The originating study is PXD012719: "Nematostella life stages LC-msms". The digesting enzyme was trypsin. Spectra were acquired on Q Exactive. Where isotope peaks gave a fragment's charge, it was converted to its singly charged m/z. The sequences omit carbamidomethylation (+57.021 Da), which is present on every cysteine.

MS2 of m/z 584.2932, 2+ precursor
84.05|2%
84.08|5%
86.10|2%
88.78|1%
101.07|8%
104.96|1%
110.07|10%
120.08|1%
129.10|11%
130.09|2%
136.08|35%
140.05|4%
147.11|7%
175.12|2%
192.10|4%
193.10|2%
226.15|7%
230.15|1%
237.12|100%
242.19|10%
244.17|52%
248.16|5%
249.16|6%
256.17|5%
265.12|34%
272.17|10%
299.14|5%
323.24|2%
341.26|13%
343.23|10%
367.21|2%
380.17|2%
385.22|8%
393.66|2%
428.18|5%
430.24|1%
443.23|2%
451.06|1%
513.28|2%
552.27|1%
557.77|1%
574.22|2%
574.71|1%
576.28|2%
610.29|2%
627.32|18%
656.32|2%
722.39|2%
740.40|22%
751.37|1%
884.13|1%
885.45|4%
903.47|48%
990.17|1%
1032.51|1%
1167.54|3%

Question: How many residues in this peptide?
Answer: A total of 9 residues.

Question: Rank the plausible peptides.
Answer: TYYLNQHTK (confidence 0.99)

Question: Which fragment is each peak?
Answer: immonium Q-NH3 84.05; immonium K-NH3 84.08; immonium L/I 86.10; immonium Q 101.07; immonium H 110.07; y1-H2O 129.10; y1-NH3 130.09; immonium Y 136.08; y1 147.11; y2-H2O 230.15; a2 237.12; y2 248.16; b2 265.12; y3-H2O 367.21; int. NQH 380.17; y3 385.22; b3 428.18; y7-H2O^2 443.23; y4 513.28; y5-NH3 610.29; y5 627.32; y6-H2O 722.39; y6 740.40; y7-H2O 885.45; y7 903.47

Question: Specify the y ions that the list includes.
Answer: y1, y2, y3, y4, y5, y6 and y7.

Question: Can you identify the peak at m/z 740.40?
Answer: The peak at m/z 740.40 is y6: the last 6 residues (LNQHTK), charge 1+.

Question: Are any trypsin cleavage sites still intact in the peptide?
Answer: None present.

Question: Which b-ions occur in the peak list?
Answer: b2 and b3.